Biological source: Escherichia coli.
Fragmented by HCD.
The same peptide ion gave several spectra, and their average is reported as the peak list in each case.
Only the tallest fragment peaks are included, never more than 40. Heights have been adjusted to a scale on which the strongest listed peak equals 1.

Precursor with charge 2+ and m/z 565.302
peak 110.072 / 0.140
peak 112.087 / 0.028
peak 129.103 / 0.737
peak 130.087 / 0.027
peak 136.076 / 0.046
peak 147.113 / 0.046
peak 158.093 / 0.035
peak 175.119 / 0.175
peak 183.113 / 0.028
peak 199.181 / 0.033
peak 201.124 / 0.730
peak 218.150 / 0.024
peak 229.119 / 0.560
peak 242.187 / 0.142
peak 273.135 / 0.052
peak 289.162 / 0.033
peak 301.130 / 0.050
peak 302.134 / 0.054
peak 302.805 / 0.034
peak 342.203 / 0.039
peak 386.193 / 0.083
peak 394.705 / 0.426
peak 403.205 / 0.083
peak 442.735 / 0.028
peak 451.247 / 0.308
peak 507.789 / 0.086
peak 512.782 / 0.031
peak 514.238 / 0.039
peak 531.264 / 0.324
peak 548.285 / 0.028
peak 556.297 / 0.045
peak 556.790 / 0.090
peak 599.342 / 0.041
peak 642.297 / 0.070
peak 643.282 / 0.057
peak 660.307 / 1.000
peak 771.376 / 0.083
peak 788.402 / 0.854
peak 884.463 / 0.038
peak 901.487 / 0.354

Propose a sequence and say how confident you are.
- DLLKEQNNR, 0.99

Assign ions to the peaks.
175.119 = y1 | 289.162 = y2 | 403.205 = y3 | 531.264 = y4 | 660.307 = y5 | 788.402 = y6 | 394.705 = y6++ | 901.487 = y7 | 451.247 = y7++ | 507.789 = y8++ | 229.119 = b2 | 342.203 = b3 | 599.342 = b5 | 158.093 = y1-NH3 | 514.238 = y4-NH3 | 642.297 = y5-H2O | 643.282 = y5-NH3 | 771.376 = y6-NH3 | 884.463 = y7-NH3 | 442.735 = y7-NH3++ | 201.124 = a2 | 556.297 = parent-H2O++ | 556.790 = parent-NH3++ | 242.187 = LK internal | 112.087 = Imm-R-NH3

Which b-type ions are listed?
b2, b3 and b5.

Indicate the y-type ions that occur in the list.
y1, y2, y3, y4, y5, y6, y7 and y8.

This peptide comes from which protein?
Large-conductance mechanosensitive channel (mscL, P0A742), residues 127 to 135.